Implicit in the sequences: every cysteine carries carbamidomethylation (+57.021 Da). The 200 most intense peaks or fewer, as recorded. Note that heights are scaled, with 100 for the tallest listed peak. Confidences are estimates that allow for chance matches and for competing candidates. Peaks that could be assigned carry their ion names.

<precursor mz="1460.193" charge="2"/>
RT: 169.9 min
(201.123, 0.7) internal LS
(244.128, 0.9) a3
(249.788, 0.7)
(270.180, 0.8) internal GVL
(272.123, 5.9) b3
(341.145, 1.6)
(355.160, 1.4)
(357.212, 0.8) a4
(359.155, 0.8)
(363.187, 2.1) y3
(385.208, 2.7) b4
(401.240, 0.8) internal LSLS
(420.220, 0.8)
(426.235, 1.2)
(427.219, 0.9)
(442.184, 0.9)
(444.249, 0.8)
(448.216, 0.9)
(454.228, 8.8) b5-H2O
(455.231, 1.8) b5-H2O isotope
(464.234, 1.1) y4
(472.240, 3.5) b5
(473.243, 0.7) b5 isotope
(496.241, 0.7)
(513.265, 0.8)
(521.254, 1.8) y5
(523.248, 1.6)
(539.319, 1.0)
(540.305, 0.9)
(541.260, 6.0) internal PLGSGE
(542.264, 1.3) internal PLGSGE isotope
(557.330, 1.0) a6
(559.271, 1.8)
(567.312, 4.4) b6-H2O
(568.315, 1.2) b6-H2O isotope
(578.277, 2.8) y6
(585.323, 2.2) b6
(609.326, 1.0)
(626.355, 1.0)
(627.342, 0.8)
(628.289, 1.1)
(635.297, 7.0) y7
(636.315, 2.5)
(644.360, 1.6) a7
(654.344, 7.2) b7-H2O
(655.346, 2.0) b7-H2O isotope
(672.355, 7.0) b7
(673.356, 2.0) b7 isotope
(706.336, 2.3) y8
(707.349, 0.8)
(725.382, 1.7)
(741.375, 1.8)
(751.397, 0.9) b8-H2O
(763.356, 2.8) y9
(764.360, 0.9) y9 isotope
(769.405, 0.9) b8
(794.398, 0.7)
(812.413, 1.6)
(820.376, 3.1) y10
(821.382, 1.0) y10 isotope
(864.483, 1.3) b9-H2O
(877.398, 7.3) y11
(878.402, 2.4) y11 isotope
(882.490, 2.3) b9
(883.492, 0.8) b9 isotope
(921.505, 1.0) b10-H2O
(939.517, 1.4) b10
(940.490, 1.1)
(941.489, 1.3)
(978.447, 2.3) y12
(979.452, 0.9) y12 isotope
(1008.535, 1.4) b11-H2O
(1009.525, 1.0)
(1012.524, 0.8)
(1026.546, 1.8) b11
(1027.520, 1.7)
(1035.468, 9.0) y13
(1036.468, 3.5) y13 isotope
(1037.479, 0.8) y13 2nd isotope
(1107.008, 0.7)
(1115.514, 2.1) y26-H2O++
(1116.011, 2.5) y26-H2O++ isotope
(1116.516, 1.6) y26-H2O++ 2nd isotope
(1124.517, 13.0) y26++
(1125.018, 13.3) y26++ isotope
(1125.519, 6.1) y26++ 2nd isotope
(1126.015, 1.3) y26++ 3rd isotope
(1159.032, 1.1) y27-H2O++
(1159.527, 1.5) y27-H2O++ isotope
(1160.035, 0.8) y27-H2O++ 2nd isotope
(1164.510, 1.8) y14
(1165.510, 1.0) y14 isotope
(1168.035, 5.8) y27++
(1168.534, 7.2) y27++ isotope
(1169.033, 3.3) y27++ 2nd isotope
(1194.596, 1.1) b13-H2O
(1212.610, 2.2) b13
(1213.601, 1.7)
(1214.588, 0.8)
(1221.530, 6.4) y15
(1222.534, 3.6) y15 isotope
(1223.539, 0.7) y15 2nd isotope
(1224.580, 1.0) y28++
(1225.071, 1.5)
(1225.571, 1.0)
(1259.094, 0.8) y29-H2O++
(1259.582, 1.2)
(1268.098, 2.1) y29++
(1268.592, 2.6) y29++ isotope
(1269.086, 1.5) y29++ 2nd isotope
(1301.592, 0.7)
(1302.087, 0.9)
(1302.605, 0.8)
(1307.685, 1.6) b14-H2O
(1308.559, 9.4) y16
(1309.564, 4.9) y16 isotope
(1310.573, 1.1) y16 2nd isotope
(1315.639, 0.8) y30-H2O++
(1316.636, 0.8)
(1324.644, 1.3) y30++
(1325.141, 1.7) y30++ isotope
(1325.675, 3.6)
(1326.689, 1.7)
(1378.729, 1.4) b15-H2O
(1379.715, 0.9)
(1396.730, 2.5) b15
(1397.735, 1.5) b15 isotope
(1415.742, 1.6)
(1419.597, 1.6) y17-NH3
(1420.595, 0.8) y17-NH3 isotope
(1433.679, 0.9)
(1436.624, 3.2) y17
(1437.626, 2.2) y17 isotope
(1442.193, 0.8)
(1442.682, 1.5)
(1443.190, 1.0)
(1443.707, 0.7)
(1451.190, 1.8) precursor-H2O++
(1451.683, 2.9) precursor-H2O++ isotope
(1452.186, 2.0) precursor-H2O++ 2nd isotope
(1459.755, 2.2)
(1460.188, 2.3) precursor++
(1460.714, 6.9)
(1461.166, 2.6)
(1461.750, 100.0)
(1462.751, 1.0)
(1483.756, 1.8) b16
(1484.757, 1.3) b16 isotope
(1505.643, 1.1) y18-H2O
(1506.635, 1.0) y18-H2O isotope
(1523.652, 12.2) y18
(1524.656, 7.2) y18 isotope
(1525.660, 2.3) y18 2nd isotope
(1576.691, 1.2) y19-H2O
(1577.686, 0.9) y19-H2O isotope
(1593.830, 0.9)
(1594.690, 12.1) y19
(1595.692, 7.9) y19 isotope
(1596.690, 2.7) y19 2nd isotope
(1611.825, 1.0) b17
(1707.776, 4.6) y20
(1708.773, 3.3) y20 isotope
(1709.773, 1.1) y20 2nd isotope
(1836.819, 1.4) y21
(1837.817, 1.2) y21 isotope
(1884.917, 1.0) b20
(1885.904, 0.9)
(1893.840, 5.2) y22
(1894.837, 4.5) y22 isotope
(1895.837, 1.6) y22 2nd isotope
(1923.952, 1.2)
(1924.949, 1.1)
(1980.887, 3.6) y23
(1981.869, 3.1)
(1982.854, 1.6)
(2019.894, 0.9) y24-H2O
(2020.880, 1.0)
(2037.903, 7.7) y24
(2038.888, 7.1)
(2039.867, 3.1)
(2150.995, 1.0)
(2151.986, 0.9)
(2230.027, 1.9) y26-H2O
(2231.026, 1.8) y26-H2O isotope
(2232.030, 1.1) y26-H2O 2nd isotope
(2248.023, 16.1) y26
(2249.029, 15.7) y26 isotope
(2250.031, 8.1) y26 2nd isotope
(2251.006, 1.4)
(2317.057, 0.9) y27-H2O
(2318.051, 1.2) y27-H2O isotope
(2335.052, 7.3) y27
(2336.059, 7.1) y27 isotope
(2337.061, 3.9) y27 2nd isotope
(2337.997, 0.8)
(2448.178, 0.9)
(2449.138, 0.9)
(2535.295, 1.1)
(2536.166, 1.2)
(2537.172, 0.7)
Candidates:
  DGVLSLSPLGSGEIASQSGEGTGGGAGGGTSEK, probability 99%
Elemental formula: C118H195N35O51 | Monoisotopic mass: 2918.3741 Da | Bonds covered: 28 of 32 | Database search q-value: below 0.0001 | Neutral mass: 2918.371 Da

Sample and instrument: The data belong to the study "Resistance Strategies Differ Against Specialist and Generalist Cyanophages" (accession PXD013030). Sample conditions: organism: Synechococcus; treatment: uninfected. The sample was digested using trypsin. The mass spectrometer used was Q Exactive, with HCD as the fragmentation method.